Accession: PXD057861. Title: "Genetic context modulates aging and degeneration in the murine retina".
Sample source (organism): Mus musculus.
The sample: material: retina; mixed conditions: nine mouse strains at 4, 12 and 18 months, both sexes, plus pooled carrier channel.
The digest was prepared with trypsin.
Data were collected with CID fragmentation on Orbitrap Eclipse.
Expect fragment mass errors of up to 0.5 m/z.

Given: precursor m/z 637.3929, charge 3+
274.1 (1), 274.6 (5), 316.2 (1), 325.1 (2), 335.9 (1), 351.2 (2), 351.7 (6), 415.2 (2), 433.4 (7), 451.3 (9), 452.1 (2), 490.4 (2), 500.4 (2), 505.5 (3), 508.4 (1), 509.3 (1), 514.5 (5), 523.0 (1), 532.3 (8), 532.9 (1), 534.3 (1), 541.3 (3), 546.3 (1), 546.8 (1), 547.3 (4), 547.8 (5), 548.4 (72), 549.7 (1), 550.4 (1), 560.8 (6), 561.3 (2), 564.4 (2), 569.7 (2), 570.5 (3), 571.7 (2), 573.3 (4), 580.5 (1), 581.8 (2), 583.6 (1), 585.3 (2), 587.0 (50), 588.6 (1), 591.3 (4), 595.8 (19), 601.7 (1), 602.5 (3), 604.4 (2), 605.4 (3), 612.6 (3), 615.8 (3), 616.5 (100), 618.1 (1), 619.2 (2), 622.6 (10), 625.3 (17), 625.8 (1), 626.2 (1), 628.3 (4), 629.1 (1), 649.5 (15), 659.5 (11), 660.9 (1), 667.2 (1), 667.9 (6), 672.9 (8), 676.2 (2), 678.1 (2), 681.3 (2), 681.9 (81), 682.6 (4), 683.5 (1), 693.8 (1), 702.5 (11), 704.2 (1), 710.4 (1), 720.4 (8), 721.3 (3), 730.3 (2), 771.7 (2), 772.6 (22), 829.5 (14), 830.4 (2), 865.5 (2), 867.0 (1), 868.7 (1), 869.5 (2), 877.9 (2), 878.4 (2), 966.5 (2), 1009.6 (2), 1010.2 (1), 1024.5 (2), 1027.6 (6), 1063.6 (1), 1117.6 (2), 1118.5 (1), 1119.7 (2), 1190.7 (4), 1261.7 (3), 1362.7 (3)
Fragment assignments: y1 +K[TMTpro] 451.3, y2 +P 548.4, y3 +T 649.5, y4 +A 720.4, y7^2 +PTY 541.3, b3 +[TMTpro]-QLL 659.5, b4 +L 772.6, b5 +G 829.5, b7 +PT 1027.6, b7^2 514.5, b8 +Y 1190.7, b8^2 595.8, b9 +A 1261.7, b10 +T 1362.7, b10^2 681.9, y4-H2O 702.5, y7-H2O^2 532.3, b7-H2O^2 505.5, b8-H2O^2 587.0, b9-H2O^2 622.6, b10-H2O^2 672.9, y1 iso1 452.1, y4 iso1 721.3, b5 iso1 830.4
Likeliest peptide: [TMTpro]-QLLLGPTYATPK[TMTpro], probability 99%
Modifications: a TMTpro tag on the N-terminus and a TMTpro tag on K12
Calculated monoisotopic mass: 1909.1534 Da
Precursor error: +1.8 ppm
Intensity explained: 57%
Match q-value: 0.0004
Protein's organism: Mus musculus
Peptide ends: one end was not made by the enzyme